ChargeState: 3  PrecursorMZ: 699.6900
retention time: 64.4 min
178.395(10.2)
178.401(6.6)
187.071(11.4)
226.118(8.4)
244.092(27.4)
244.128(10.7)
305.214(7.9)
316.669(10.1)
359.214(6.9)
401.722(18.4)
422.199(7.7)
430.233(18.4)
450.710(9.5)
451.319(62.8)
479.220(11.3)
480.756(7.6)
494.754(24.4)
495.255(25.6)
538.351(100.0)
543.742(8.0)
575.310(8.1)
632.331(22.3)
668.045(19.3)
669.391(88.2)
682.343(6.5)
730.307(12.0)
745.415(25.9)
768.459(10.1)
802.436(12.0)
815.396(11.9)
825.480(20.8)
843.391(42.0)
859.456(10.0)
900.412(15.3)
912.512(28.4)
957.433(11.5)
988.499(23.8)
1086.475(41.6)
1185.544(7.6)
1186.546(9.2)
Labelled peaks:
mz,ion
451.319,y1
538.351,y2
669.391,y3
768.459,y4
825.480,y5
912.512,y6
730.307,b4
843.391,b5
900.412,b6
957.433,b7
1086.475,b8
1185.544,b9
575.310,b3-H3PO4
632.331,b4-H3PO4
745.415,b5-H3PO4
802.436,b6-H3PO4
859.456,b7-H3PO4
988.499,b8-H3PO4
815.396,a5
187.071,int GE
226.118,int VSG-H2O
244.092,int GGE
244.128,int VSG
305.214,cleaved tag
1186.546,b9 isotope
Leading candidate: [+304.2071]-S[+79.9663]NSGLGGEVSGVMSK[+304.2071]
Confidence: moderate, 65%
Alternative assignments: [+304.2071]-SNS[+79.9663]GLGGEVSGVMSK[+304.2071] - very weak, 35%
Same sequence; the site is what is uncertain.
Organism: Homo sapiens; Neutral mass: 2096.048 Da

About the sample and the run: The biological source of the sample is Homo sapiens. Sample details: extract: phosphopeptide enrichment (Fe-NTA). The peptides come from proteins digested with trypsin. Instrument: Orbitrap Fusion Lumos, HCD.